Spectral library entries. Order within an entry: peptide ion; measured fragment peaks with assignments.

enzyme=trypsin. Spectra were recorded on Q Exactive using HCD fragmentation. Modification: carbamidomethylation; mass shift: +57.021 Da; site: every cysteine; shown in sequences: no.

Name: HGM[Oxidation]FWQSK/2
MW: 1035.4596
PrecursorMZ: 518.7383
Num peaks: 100
72.082 14
74.061 7
84.045 10 immonium Q-NH3
84.081 20 immonium K-NH3
85.029 5
86.097 28
96.875 6
101.072 10 immonium Q
101.108 5 immonium K
102.055 5
110.072 84 immonium H
120.081 13 immonium F
129.102 42 y1-H2O+
130.065 14
130.086 14 y1-NH3+
131.081 2
136.076 9
138.066 6
141.065 2
143.118 3
145.097 4
147.113 35 y1+
157.133 2
159.092 8 immonium W
167.093 2 a2+
171.113 2
173.092 2
173.128 2
175.087 2
175.119 14
185.129 2
195.088 25 b2+
199.107 2
200.104 2
201.086 2
201.123 5
204.134 5
216.135 11 y2-H2O+
227.081 6
234.145 34 y2+
237.123 2
255.076 5
262.118 7
262.141 2
272.102 2
273.086 2
278.124 2 b3-CH4SO+
290.114 18
299.061 2
300.155 4
306.140 2
324.142 7
333.175 2
338.137 8 b5++
339.176 2 y5-H2O++
342.123 2 b3+
344.192 5 y3-H2O+
345.178 8 y3-NH3+
357.192 2
361.222 2
362.204 6 y3+
366.184 2
371.183 5
418.206 6
425.190 2 b4-CH4SO+
466.216 12
467.238 2
477.733 8
478.229 11
486.666 2
486.739 100 p-CH4SO++
489.191 8 b4+
500.271 6
509.278 9
509.730 24 p-H2O++
510.224 13 p-NH3++
533.232 4
548.285 5 y4+
581.262 2
611.272 7 b5-CH4SO+
623.293 2
628.298 2
634.280 35
647.282 2
675.271 9 b5+
692.296 2
695.343 5 y5+
728.351 2
739.329 8 b6-CH4SO+
747.363 27
778.382 7
803.326 9 b6+
808.353 2
826.358 2 b7-CH4SO+
834.462 2
835.409 18 y7-CH4SO+
842.381 2 y6+
890.372 2 b7+
899.409 16 y7+
900.400 5
Est. probability: 0.99